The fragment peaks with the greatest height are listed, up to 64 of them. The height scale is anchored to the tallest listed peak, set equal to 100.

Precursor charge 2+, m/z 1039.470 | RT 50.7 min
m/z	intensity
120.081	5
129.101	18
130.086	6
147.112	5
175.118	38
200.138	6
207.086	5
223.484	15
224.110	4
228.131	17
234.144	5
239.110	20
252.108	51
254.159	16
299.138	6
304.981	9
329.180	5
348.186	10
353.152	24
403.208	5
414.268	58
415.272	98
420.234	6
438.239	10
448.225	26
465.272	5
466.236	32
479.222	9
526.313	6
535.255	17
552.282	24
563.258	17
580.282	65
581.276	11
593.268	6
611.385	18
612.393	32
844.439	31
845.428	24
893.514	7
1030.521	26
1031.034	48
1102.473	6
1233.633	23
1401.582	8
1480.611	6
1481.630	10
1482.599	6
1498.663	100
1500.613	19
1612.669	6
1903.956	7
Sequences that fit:
1. NLTHNPPSDFSFQNMNSK 99%
Calculated monoisotopic mass: 2076.9323 Da
Intensity explained: 38%
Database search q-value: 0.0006
Protein match: Serine/threonine-protein kinase 38-like (Stk38l, Q7TSE6)
Position in protein: 249-266
Measured neutral mass: 2076.925 Da
Peak assignments: {"immonium F": 120.081, "y_1-H2O+": 129.101, "y_1-NH3+": 130.086, "y_1+": 147.112, "a_2+": 200.138, "b_2+": 228.131, "y_2+": 234.144, "b_3+": 329.180, "y_3+": 348.186, "int THN": 353.152, "b_4-H2O+": 448.225, "b_4+": 466.236, "y_4+": 479.222, "a_5+": 552.282, "b_5-NH3+": 563.258, "b_5+": 580.282, "y_5+": 593.268, "y_12+": 1401.582, "y_13-NH3+": 1481.630, "y_13+": 1498.663}

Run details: The specimen is from Mus musculus. Sample conditions: material: male germ cells; fraction: fraction 3. The sample was digested using trypsin. The measurements used Q Exactive HF as the mass spectrometer and HCD for fragmentation.